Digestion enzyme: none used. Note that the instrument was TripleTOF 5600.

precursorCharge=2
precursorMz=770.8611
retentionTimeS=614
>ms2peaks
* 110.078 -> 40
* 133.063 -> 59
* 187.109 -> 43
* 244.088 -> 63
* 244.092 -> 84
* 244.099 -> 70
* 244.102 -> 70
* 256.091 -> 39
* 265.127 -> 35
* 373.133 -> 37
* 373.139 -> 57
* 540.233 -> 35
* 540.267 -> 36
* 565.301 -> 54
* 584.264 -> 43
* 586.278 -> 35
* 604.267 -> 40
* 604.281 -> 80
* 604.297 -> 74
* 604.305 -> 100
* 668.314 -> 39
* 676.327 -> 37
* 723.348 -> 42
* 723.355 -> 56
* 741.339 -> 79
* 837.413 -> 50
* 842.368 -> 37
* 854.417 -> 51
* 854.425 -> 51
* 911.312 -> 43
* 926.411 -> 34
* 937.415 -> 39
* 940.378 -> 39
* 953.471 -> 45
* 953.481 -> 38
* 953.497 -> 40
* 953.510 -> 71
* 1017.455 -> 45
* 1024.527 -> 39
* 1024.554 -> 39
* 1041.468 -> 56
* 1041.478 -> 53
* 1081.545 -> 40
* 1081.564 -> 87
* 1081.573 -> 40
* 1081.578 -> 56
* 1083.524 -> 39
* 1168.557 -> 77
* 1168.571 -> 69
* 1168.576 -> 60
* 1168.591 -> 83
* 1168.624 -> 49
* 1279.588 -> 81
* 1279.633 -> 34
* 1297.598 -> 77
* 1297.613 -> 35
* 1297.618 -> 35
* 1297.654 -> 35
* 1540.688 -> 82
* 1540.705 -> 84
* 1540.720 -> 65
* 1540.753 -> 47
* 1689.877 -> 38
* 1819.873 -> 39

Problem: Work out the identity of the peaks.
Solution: 604.297 is y6, 741.339 is y7 +H, 854.425 is y8 +I, 953.510 is y9 +V, 1024.554 is y10 +A, 1081.564 is y11 +G, 1168.591 is y12 +S, 1297.654 is y13 +E, 244.092 is b2 +DQ, 373.133 is b3 +E, 937.415 is b9, 586.278 is y6-18, 723.348 is y7-18, 837.413 is y8-17, 1279.633 is y13-18, 1017.455 is b10-17, 1540.720 is p

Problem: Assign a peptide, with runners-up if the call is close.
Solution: DQESGAVIHPATQTS
P(correct): 0.99
Alternatives: -

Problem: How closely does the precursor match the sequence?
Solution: The theoretical value, m/z 770.8655, yields a relative error of -5.8 ppm.

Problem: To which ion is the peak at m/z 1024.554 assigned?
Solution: m/z 1024.554: y10, the last 10 residues (AVIHPATQTS), charge 1+.

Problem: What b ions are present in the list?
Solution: b2, b3 and b9.

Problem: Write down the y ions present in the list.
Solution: y6, y7, y8, y9, y10, y11, y12 and y13.